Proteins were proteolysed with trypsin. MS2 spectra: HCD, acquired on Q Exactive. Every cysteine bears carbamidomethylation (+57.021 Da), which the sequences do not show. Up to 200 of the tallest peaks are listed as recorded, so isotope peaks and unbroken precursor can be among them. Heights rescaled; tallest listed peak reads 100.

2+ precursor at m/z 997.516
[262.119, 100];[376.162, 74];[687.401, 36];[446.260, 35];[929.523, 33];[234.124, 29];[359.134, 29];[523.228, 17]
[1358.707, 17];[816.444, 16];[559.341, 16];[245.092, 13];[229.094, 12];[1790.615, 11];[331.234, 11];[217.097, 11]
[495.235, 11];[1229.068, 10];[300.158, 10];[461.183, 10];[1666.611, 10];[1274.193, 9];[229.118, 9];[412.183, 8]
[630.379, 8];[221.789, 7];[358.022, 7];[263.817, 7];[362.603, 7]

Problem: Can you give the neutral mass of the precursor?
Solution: The expression (m/z − 1.00728) × 2 evaluates to 1993.017 Da.

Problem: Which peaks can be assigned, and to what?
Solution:
y3: 331.234
y4: 446.260
y5: 559.341
y6: 630.379
y7: 687.401
y8: 816.444
y9: 929.523
y13: 1358.707
b2: 262.119
b3: 376.162
b4: 523.228
b2-NH3: 245.092
b3-NH3: 359.134
a2: 234.124
a4: 495.235
int NN: 229.094
int ID: 229.118

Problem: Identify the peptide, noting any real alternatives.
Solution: FNNFINDSLLEGAIDALK
Estimated confidence: 99%

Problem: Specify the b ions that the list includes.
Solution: b2, b3 and b4.

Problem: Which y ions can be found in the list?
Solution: y3, y4, y5, y6, y7, y8, y9 and y13.